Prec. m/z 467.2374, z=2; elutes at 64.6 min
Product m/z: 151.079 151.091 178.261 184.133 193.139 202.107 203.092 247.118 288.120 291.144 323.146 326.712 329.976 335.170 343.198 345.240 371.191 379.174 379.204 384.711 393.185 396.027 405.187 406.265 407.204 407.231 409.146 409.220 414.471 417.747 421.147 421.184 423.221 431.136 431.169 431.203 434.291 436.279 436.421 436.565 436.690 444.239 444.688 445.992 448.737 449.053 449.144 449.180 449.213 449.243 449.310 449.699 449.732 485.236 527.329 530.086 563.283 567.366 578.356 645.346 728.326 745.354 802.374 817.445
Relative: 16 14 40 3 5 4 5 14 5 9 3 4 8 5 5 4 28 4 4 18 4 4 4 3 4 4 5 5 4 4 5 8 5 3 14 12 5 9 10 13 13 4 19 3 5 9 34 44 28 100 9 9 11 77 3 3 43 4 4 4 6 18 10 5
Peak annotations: a4+ 343.198, b4+ 371.191, y4+ 449.243, b5+ 485.236, y5+ 563.283, b7-NH3+ 728.326, b7+ 745.354, b8+ 802.374
Sequence: AEGLNPYGL [secure, 99%]
Molecular formula: C42H64N10O14 | Theoretical neutral mass: 932.4603 Da | Precursor error: -0.1 ppm | Matched intensity: 36% | Protein match: Fermitin family homolog 3 (FERMT3, Q86UX7) | Protein's organism: Homo sapiens

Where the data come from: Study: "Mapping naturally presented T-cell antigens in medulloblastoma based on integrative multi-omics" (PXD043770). Origin (species): Homo sapiens. Sample conditions: material: brain tumor tissue; clinical group: medulloblastoma; extract: HLA class I immunoprecipitation (W6/32). Measurement was carried out with no protease digestion. How were the spectra acquired? On Orbitrap Fusion Lumos, using CID.